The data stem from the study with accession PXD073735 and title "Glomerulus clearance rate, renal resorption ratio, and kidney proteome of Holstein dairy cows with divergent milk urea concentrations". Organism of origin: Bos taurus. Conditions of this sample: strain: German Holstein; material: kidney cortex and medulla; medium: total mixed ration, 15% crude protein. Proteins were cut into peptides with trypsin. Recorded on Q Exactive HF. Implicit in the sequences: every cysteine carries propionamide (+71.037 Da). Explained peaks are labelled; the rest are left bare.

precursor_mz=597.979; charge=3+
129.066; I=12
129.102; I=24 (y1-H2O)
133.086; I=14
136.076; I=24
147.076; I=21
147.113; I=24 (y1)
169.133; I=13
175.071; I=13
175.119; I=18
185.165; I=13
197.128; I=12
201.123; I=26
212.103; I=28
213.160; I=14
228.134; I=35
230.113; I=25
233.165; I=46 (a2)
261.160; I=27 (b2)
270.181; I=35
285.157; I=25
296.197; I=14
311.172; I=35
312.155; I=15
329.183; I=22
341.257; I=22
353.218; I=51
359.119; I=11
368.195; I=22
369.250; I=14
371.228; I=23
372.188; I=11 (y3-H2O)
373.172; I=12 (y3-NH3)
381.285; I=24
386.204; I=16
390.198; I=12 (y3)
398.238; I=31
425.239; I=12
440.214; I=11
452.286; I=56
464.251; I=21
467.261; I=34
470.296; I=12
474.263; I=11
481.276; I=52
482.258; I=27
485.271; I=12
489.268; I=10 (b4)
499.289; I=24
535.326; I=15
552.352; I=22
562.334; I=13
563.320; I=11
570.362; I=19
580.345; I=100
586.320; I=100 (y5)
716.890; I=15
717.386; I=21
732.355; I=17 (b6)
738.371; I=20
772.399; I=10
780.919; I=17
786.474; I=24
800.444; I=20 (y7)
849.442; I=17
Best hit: LFLDQDLM(ox)TLPVQDK
Conf.: firm
Lower-ranked matches: none
Elemental formula: C80H130N18O26S | Calculated monoisotopic mass: 1790.9124 Da | Protein match: Ferrochelatase, mitochondrial (FECH, P22600) | Location: 85-99 | Taxon: Bos taurus | Neutral mass: 1790.915 Da | Residues whose order the peaks leave open: L1-F2, L3-D4, Q5-D6, L7-M8, T9-L10, P11-V12, Q13-D14